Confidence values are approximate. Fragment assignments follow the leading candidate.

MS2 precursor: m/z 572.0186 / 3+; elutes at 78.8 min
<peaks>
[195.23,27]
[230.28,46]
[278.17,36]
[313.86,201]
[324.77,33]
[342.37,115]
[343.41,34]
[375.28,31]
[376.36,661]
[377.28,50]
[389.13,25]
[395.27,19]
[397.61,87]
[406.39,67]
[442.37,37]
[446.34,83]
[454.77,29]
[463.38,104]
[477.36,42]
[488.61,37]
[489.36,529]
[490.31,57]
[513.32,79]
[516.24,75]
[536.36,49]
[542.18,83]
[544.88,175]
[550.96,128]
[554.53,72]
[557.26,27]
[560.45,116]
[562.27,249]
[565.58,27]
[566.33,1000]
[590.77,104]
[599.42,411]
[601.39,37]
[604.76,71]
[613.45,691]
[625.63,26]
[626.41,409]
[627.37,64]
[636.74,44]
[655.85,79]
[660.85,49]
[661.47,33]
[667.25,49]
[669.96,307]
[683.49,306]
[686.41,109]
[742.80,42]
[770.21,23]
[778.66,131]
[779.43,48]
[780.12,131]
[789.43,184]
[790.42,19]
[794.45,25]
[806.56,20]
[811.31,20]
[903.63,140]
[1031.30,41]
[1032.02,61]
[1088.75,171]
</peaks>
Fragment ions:
y1	376.36
y2	489.36
y4	683.49
y4++	342.37
y5++	406.39
y6++	463.38
y8++	601.39
y10++	686.41
b2	442.37
b3	513.32
b5	789.43
b6	903.63
b9++	613.45
b10++	669.96
y3++ or b4++	313.86
y7++ or b8++	544.88
y3 or b4	626.41
b8 or y7	1088.75
p-H2O+++	566.33
y1 isotope	377.28
y2 isotope	490.31
b5 isotope	790.42
Ranking: {"(tmt)-LVALYNQGHIK(tmt)": "99%"}
Mods: a TMT 6/10/11-plex tag on the N-terminus and a TMT 6/10/11-plex tag on K11
Molecular formula: C74[13C]8H134N18[15N]2O19
Calculated mass: 1713.0343 Da
Bonds covered: 8 of 10
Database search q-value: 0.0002
Protein: Synaptic vesicle membrane protein VAT-1 homolog (Vat1, Q62465)
Protein's organism: Mus musculus
Precursor neutral mass: 1713.034 Da

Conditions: Species of origin: Mus musculus. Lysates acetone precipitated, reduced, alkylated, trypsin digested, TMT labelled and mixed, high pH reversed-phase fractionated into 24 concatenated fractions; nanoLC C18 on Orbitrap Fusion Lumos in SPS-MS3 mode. Digestion enzyme: trypsin. Fragmented by CID. Fragments were measured at unit resolution, so match them within 0.5 m/z.